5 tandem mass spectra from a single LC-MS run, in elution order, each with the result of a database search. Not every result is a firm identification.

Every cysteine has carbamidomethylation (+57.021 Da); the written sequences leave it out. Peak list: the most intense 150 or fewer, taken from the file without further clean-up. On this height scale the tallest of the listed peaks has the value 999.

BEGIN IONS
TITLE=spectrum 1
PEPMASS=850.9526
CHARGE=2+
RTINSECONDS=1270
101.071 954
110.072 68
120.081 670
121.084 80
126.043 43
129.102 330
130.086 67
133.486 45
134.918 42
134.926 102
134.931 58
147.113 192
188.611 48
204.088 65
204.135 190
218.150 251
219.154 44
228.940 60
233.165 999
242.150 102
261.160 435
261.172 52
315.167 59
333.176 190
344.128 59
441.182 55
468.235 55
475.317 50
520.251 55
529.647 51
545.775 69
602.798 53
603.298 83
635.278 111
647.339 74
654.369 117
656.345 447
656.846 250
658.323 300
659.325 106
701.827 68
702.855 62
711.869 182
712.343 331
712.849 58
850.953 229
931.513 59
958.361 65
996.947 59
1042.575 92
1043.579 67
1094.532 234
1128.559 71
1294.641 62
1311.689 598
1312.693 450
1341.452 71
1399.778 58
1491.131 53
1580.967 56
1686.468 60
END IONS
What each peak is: y1 +K (147.11), y2 +A (218.15), y3 +D (333.18), y6 +PPM (658.32), y12 (1311.69), y12^2+ (656.35), b2 +FL (261.16), b9 (1042.58), y1-18 (129.10), y1-17 (130.09), y3-18 (315.17), y12-18^2+ (647.34), y13-17^2+ (711.87), a2 (233.17), LQ internal (242.15), PMD internal (344.13), PPMD internal (441.18), PGSQRK internal (654.37), immonium Q (101.07), immonium F (120.08), immonium F isotope (121.08), y2 isotope (219.15), y12^2+ isotope (656.85), y6 isotope (659.33), b9 isotope (1043.58), y12 isotope (1312.69)
Best match: FLQPGSQRKPPMDAK via the M+1 peak (0.90)
Calculated mass: 1698.8876 Da

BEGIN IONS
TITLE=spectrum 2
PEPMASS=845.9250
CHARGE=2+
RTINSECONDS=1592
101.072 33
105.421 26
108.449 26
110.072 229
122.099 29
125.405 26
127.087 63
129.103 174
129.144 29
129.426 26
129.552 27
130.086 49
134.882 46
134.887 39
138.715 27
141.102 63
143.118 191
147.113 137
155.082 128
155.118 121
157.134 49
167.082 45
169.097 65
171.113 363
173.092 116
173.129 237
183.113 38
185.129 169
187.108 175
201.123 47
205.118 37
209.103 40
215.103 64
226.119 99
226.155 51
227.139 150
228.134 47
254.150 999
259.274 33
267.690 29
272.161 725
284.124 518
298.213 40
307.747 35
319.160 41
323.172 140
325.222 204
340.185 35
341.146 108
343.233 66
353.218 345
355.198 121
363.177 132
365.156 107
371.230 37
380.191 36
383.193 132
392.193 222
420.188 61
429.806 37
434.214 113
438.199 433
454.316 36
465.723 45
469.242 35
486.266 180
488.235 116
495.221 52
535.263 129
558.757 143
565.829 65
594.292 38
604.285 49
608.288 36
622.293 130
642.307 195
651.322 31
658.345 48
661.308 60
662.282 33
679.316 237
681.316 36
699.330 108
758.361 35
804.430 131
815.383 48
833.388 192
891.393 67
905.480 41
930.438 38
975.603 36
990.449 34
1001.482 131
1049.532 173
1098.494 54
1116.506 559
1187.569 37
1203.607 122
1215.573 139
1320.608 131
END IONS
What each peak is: y2 +VS (205.12), y5 +PAD (488.24), y7 +PG (642.31), y8 +G (699.33), y14 (1320.61), b2 +VA (171.11), b3 +T (272.16), b4 +V (371.23), b8 (804.43), b9 +T (905.48), b11 +SG (1049.53), b13 +PG (1203.61), y2-18 (187.11), y8-18 (681.32), b3-18 (254.15), b4-18 (353.22), a2 (143.12), a4 (343.23), GPA internal (226.12), PAD internal (284.12), PGPA internal (323.17), GPAD internal (341.15), PQH internal (363.18), PADV internal (383.19), PQHA internal (434.21), PGPAD internal (438.20), PQHAT internal (535.26), PQHATS internal (622.29), immonium Q (101.07), immonium H (110.07)
Best match: VATVPQHATSGPGPADVS (0.99)
Calculated mass: 1689.8322 Da

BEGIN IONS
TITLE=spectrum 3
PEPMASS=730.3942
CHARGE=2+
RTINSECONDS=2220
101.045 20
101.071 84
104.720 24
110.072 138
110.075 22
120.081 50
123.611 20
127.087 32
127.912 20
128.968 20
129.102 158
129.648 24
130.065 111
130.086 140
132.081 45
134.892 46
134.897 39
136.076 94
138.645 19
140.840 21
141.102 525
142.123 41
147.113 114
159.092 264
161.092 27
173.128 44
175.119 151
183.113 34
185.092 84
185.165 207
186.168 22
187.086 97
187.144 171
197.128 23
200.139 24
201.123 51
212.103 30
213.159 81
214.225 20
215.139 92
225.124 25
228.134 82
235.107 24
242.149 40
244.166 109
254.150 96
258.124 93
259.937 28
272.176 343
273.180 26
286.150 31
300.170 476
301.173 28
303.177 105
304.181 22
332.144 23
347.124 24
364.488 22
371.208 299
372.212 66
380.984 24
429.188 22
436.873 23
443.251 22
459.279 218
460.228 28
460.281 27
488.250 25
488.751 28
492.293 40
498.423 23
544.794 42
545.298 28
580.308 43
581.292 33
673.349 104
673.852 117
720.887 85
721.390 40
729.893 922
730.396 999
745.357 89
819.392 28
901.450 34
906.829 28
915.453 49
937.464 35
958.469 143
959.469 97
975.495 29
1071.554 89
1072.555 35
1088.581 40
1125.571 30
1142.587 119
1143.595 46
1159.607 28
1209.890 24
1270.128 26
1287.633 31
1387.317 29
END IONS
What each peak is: y1 +R (175.12), y2 +Q (303.18), y3 +R (459.28), y9 (975.50), y9^2+ (488.25), y10 +L (1088.58), y10^2+ (544.79), y11 +A (1159.61), y11^2+ (580.31), y12^2+ +W (673.35), b2 +IW (300.17), b3 +A (371.21), y2-17 (286.15), y6-17 (745.36), y8-17 (901.45), y9-17 (958.47), y10-17 (1071.55), y11-17 (1142.59), a2 (272.18), precursor-18^2+ (720.89), precursor^2+ (729.89), VT-28 internal (173.13), VT-18 internal (183.11), VT internal (201.12), LGG internal (228.13), ALG internal (242.15), WA internal (258.12), immonium Q (101.07), immonium W (159.09), a2 isotope (273.18), b2 isotope (301.17), y2 isotope (304.18), b3 isotope (372.21), y3 isotope (460.28), y9^2+ isotope (488.75), y10^2+ isotope (545.30), y12^2+ isotope (673.85), precursor-18^2+ isotope (721.39), precursor^2+ isotope (730.40), y9-17 isotope (959.47), y10-17 isotope (1072.56), y11-17 isotope (1143.60)
Best match: IWALGGVTSDRQR via the M+1 peak (0.99)
Calculated mass: 1457.7739 Da

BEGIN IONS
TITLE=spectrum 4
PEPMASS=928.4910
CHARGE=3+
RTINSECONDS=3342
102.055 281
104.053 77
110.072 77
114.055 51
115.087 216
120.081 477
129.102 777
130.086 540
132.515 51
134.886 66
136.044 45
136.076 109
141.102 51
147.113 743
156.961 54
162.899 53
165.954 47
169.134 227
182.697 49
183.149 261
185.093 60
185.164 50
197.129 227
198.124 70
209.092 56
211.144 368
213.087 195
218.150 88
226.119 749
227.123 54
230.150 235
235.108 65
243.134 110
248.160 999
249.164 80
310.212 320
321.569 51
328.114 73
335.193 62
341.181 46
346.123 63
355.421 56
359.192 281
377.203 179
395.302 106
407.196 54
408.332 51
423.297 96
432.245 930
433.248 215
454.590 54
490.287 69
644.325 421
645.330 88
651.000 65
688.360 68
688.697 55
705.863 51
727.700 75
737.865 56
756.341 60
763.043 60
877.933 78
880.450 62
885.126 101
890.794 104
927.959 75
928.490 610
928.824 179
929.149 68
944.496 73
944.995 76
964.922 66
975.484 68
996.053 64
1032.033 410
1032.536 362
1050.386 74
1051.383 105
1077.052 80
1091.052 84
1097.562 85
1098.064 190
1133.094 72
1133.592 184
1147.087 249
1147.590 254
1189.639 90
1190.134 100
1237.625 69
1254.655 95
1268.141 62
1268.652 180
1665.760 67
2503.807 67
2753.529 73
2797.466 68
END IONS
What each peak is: y1 +K (147.11), y2 +T (248.16), y3 +E (377.20), y4 +I (490.29), y16^2+ (944.50), b2 +LP (211.14), b3 +V (310.21), b4 +L (423.30), b18^2+ (1032.03), b19^2+ +M (1097.56), b20^2+ +V (1147.09), y1-18 (129.10), y1-17 (130.09), y2-18 (230.15), y3-18 (359.19), y9-18 (975.48), y11-18 (1268.65), a2 (183.15), a4 (395.30), PV-28 internal (169.13), PV internal (197.13), IE internal (243.13), immonium E (102.06), immonium M (104.05), immonium H (110.07), immonium F (120.08), y2 isotope (249.16), y16^2+ isotope (945.00), b18^2+ isotope (1032.54), b19^2+ isotope (1098.06), b20^2+ isotope (1147.59)
Best match: LPVLLDEDRVQAFRHGTDMVIETK via the M+1 peak (0.90)
Calculated mass: 2781.4483 Da

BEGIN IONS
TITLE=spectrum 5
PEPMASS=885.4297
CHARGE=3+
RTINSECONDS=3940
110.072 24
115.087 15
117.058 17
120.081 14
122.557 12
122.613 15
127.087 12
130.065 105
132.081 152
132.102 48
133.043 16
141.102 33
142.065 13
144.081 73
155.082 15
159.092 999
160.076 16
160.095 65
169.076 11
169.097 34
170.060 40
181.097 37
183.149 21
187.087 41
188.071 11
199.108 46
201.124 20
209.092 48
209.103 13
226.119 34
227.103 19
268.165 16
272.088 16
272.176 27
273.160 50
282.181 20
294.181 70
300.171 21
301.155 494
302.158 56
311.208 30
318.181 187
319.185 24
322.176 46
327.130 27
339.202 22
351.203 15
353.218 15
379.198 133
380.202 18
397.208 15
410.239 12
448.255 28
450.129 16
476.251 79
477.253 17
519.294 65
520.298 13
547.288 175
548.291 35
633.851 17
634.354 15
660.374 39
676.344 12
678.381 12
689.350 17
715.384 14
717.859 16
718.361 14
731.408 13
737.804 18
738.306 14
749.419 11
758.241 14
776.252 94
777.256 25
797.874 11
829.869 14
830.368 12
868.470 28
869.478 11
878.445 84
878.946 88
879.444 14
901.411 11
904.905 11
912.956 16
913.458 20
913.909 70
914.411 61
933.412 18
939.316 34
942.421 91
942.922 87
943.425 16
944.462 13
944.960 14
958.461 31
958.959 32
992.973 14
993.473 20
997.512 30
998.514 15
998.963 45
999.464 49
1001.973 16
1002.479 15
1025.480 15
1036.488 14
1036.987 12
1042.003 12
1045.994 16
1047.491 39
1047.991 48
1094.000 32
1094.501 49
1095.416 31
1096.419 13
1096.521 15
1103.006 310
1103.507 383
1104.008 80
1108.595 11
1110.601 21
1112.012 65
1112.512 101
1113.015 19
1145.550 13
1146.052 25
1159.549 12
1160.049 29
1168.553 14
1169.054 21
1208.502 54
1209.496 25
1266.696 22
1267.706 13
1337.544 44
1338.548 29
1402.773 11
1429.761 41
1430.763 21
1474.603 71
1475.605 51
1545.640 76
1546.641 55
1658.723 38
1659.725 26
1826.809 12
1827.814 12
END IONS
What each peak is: y1 +I (132.10), y2 +W (318.18), b2 +EP (227.10), b4 +LG (397.21), b7 +PAL (678.38), b8 +A (749.42), b21^2+ (1112.01), b22^2+ +I (1168.55), y2-18 (300.17), y18-17^2+ (1036.49), b2-18 (209.09), b3-18 (322.18), b4-18 (379.20), b5-18 (476.25), b6-18 (547.29), b7-18 (660.37), b8-18 (731.41), b9-18 (868.47), b10-18 (997.51), b11-18 (1110.60), b12-18 (1266.70), b12-18^2+ (633.85), b13-18 (1429.76), b13-18^2+ (715.38), b17-18^2+ (878.45), b18-18^2+ (958.46), b19-18^2+ (1001.97), b20-17^2+ (1045.99), b21-18^2+ (1103.01), b22-18^2+ (1159.55), b22-17^2+ (1160.05), a2 (199.11), GP-28 internal (127.09), PA-28 internal (141.10), GP internal (155.08), PA internal (169.10), AH internal (209.10), GPA internal (226.12), PLG internal (268.17), PAL internal (282.18), PGGD internal (327.13), LGPA internal (339.20), PALA internal (353.22), DCSS internal (450.13), immonium H (110.07), immonium C(cam) (133.04), immonium W (159.09), immonium W isotope (160.10), y2 isotope (319.19), b4-18 isotope (380.20), b5-18 isotope (477.25), b6-18 isotope (548.29), b12-18^2+ isotope (634.35), b9-18 isotope (869.48), b17-18^2+ isotope (878.95), b17-18^2+ 2nd isotope (879.44), b18-18^2+ isotope (958.96), b10-18 isotope (998.51), b19-18^2+ isotope (1002.48), y18-17^2+ isotope (1036.99), b21-18^2+ isotope (1103.51), b21-18^2+ 2nd isotope (1104.01), b21^2+ isotope (1112.51), b21^2+ 2nd isotope (1113.02), b22^2+ isotope (1169.05), b12-18 isotope (1267.71), b13-18 isotope (1430.76)
Best match: EPLGPALAHELRYPGGDCSSDIWI via the M+1 peak (0.60); alternatively another sequence or form (0.40)

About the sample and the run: The origin of the sample is Mus musculus. The sample: treatment: germ-free. The peptides come from proteins digested with trypsin. Dissociation method: HCD.